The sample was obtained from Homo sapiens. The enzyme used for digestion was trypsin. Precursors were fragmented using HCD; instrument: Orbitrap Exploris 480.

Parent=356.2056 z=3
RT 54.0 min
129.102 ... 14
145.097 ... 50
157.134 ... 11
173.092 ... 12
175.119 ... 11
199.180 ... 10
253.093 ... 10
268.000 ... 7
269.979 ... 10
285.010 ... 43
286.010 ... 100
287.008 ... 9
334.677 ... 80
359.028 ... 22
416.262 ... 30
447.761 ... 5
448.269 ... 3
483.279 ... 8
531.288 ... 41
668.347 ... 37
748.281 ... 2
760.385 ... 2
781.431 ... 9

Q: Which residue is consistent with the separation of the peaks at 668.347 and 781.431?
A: A gap of 113.084 fits leucine or isoleucine (L/I), residue mass 113.084.

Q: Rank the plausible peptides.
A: TALIHDGLAR
Reliability: 99%

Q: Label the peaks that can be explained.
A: a2 = 145.097, b2 = 173.092, y1 = 175.119, int(HD) = 253.093, y6^2 = 334.677, y4 = 416.262, y8^2 = 447.761, y9^2 = 483.279, y5 = 531.288, y6 = 668.347, y7 = 781.431

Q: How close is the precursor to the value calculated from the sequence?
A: From the calculated m/z, 356.2050, an error of +1.8 ppm follows.

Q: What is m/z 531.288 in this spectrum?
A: m/z: 531.288 | Ion: y5 | Description: the last 5 residues (DGLAR), charge 1+

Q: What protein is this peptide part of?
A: Small ribosomal subunit protein eS12 (RPS12, P25398), residues 24 to 33.

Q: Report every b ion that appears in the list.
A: b2.